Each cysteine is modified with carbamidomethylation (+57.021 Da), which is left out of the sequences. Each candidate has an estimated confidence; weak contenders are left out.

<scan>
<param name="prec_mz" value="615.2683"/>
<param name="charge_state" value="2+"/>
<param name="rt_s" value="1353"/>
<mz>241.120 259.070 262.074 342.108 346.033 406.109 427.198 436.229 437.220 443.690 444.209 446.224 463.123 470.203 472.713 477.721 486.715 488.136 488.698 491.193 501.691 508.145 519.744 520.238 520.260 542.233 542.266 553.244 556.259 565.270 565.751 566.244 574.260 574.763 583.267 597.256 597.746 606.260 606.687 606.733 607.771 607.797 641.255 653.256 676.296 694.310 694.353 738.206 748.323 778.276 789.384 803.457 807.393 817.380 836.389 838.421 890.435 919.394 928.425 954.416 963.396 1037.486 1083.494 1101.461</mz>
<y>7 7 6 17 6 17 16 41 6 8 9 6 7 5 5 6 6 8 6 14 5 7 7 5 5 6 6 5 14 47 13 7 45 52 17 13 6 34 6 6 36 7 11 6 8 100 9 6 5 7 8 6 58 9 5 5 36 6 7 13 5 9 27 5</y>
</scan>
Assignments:
436.23  y3
565.27  y4
694.31  y5
807.39  y6
954.42  y7
477.72  y7^2+
1101.46  y8
676.30  y5-H2O
789.38  y6-H2O
890.44  y7-CH4SO
542.23  y8-H2O^2+
259.07  b2-NH3
406.11  b3-NH3
583.27  precursor-CH4SO^2+
606.26  precursor-H2O^2+
Top candidate: QM[Oxidation]M[Oxidation]IEEFNR
Estimated confidence: 99%
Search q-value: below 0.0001
Organism: Bos taurus
Measured neutral mass: 1228.522 Da
Residues whose order the peaks leave open: F7-R9

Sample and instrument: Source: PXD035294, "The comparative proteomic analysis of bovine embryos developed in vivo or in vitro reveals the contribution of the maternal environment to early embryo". Source organism: Bos taurus. Sample details: material: pool of 4 embryos; time: 8-12 cell stage. Peptides were produced with trypsin as the protease. The data come from timsTOF.